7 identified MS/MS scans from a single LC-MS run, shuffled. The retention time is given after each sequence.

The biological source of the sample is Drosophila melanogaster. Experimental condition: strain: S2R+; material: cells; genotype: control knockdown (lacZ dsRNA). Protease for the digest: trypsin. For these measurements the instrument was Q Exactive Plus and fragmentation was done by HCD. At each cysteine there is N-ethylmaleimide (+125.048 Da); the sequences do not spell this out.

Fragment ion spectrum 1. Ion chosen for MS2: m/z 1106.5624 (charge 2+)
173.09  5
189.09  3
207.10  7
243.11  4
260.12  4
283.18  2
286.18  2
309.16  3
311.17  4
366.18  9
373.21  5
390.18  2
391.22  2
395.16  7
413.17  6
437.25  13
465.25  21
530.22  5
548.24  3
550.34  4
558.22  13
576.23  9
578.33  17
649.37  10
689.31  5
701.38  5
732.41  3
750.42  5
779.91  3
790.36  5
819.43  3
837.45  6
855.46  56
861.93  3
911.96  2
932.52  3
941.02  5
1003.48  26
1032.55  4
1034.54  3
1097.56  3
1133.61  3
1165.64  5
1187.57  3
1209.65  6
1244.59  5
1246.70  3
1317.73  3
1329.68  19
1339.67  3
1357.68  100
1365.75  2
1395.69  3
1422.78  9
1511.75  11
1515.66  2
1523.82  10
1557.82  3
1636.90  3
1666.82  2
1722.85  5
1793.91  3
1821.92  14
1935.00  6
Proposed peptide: [Gln->pyro-Glu]-QVDSYLTGRPSGLPGPGGVIATS 99%
Fragment assignments: y2 (207.10), y4 (391.22), y8 (701.38), y10 (855.46), y14 (1209.65), y15 (1365.75), y16 (1422.78), y17 (1523.82), y18 (1636.90), b4 (413.17), b5 (576.23), b6 (689.31), b7 (790.36), b9 (1003.48), b11 (1187.57), b12 (1244.59), b13 (1357.68), b15 (1511.75), b18 (1722.85), b18 2+ (861.93), b19 (1821.92), b20 (1935.00), y2-H2O (189.09), y3-H2O (260.12), y4-H2O (373.21), y10-H2O (837.45), b4-H2O (395.16), b5-H2O (558.22), b13-H2O (1339.67), a5 (548.24), a13 (1329.68), a19 (1793.91), precursor-H2O 2+ (1097.56), int AT (173.09), int IAT (286.18), int PGPG (309.16), int PGGV (311.17), int PGPGG (366.18), int PGPGGV (465.25)
Eluted at 194.5 min

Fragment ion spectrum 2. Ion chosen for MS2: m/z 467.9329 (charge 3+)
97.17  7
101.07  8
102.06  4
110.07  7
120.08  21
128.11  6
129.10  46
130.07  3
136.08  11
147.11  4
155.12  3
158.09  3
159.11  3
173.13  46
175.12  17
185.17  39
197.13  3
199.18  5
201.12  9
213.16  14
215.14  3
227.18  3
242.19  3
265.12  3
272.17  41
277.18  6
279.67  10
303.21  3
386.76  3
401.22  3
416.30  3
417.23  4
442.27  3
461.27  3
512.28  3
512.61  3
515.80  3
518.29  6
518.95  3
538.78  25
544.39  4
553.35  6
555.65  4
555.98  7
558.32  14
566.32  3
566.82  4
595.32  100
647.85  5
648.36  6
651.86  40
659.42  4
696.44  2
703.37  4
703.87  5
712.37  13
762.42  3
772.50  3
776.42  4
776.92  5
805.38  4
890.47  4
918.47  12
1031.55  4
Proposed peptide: VLINEYLREPR 99%
Fragment assignments: y1 (175.12), y2 (272.17), y3 (401.22), y6 2+ (417.23), y8 2+ (538.78), y9 2+ (595.32), y10 2+ (651.86), b2 (213.16), y1-NH3 (158.09), a2 (185.17), int LI-CO (199.18), int LI (227.18), immonium E (102.06), immonium Y (136.08)
Eluted at 118.3 min

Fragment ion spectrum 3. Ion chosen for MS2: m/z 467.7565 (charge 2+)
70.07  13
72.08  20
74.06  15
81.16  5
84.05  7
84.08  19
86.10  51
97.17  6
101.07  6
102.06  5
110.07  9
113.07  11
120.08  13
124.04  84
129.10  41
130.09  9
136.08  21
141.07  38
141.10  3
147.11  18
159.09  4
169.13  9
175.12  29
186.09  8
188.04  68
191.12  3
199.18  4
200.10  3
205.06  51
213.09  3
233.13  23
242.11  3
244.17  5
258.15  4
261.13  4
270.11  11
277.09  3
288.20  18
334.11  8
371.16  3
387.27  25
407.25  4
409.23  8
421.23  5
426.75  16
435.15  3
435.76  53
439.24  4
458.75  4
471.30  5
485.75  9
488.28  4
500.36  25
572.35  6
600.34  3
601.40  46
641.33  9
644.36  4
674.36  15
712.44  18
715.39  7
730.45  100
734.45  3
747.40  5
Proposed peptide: GM[Oxidation]ETLVIR 99%
Fragment assignments: y1 (175.12), y2 (288.20), y3 (387.27), y4 (500.36), y5 (601.40), y6 (730.45), y7 2+ (439.24), b2 (205.06), b3 (334.11), b4 (435.15), y6-H2O (712.44), y7-CH4SO 2+ (407.25), b2-CH4SO (141.07), b3-CH4SO (270.11), b4-CH4SO (371.16), precursor-CH4SO 2+ (435.76), precursor-H2O 2+ (458.75), immonium V (72.08), immonium T (74.06), immonium E-H2O (84.05), immonium L/I (86.10), immonium E (102.06)
Eluted at 77.4 min

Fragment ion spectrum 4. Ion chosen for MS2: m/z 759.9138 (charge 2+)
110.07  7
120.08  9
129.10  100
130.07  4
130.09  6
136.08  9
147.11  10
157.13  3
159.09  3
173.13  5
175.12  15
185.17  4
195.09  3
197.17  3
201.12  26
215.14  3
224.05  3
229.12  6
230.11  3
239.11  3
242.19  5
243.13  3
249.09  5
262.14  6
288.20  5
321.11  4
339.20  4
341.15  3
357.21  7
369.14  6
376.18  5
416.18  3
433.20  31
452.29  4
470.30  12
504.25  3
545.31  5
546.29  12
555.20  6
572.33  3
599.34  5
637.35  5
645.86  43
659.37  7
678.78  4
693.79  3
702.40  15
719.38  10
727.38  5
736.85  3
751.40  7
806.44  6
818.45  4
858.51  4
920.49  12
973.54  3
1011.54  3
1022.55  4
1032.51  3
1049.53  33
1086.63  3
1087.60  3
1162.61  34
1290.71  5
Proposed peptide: DIKIENFLIGNDK 99%
Fragment assignments: y1 (147.11), y2 (262.14), y3 (376.18), y4 (433.20), y5 (546.29), y6 (659.37), y7 (806.44), y8 (920.49), y9 (1049.53), y10 (1162.61), y11 (1290.71), y11 2+ (645.86), y12 2+ (702.40), b2 (229.12), b3 (357.21), b4 (470.30), b5 (599.34), b8 (973.54), b9 (1086.63), y1-H2O (129.10), y1-NH3 (130.09), y4-NH3 (416.18), y9-NH3 (1032.51), y11-NH3 2+ (637.35), b3-H2O (339.20), b4-H2O (452.29), a2 (201.12), precursor-NH3 2+ (751.40), int IE-CO (215.14), int IK (242.19), int IE (243.13), int IENF (504.25), immonium F (120.08)
Eluted at 171.3 min

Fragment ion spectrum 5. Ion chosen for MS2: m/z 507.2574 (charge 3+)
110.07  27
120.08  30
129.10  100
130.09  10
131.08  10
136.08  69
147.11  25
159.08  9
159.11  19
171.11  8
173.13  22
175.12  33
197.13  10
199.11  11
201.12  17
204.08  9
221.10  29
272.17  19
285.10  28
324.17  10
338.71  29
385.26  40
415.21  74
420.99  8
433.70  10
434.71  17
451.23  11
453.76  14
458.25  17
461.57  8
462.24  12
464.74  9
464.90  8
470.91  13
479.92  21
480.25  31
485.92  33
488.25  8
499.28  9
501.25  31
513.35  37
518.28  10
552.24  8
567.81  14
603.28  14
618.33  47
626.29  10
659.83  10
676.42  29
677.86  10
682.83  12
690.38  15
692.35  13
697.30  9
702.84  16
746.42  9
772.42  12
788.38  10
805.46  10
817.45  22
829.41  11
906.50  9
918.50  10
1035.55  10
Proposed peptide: M[Oxidation]HTVETEYKLPR 99%
Fragment assignments: y1 (175.12), y2 (272.17), y3 (385.26), y4 (513.35), y5 (676.42), y5 2+ (338.71), y6 (805.46), y7 (906.50), y7 2+ (453.76), y8 (1035.55), y8 2+ (518.28), y9 2+ (567.81), y10 2+ (618.33), y11 3+ (458.25), b2 (285.10), y11-H2O 2+ (677.86), b2-CH4SO (221.10), b6-H2O (697.30), precursor-CH4SO 3+ (485.92), precursor-H2O 3+ (501.25), immonium H (110.07), immonium Y (136.08)
Eluted at 69.3 min

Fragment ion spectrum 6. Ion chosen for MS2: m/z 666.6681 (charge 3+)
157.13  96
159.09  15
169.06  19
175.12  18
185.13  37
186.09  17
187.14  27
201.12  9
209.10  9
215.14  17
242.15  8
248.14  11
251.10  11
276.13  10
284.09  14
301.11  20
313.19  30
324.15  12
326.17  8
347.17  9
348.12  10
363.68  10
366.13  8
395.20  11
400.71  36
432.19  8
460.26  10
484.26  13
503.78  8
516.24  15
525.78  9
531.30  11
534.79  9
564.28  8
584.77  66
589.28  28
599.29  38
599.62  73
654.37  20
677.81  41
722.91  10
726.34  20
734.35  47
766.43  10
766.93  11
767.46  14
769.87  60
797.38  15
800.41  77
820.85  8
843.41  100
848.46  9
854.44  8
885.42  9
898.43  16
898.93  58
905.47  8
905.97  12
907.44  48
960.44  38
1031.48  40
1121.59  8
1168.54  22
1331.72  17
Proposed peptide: AIQFALWHAYAHGHYGR 99%
Fragment assignments: y1 (175.12), y3 (395.20), y5 (589.28), y6 (726.34), y6 2+ (363.68), y7 (797.38), y8 (960.44), y9 (1031.48), y9 2+ (516.24), y10 (1168.54), y10 2+ (584.77), y11 2+ (677.81), y12 2+ (734.35), y13 2+ (769.87), y14 2+ (843.41), y15 2+ (907.44), b2 (185.13), b3 (313.19), b4 (460.26), b8 2+ (484.26), y15-NH3 2+ (898.93), a2 (157.13), int HA (209.10), int IQ (242.15), int QF-CO (248.14), int QF (276.13), int WH (324.15), int QFA (347.17), immonium W (159.09)
Eluted at 130.9 min

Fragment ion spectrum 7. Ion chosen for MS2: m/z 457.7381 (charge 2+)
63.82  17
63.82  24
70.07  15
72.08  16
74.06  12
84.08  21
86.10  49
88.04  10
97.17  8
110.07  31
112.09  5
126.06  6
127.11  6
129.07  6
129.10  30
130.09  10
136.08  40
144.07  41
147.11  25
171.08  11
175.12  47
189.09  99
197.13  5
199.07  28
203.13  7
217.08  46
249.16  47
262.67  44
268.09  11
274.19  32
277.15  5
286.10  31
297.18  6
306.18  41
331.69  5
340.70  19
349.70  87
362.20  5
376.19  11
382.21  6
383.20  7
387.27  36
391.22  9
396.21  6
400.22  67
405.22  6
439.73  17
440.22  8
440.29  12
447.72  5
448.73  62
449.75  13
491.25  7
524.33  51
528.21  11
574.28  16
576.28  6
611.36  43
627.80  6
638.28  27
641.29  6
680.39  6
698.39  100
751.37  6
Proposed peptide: DTSSHLVR 99%
Fragment assignments: y1 (175.12), y2 (274.19), y3 (387.27), y4 (524.33), y4 2+ (262.67), y5 (611.36), y5 2+ (306.18), y6 (698.39), y6 2+ (349.70), y7 2+ (400.22), b2 (217.08), b5 (528.21), b6 (641.29), y5-H2O 2+ (297.18), y6-H2O (680.39), y6-H2O 2+ (340.70), y7-H2O 2+ (391.22), b2-H2O (199.07), b3-H2O (286.10), a1 (88.04), a2 (189.09), precursor-H2O 2+ (448.73), immonium V (72.08), immonium T (74.06), immonium L/I (86.10), immonium H (110.07), immonium R-NH3 (112.09)
Eluted at 22.3 min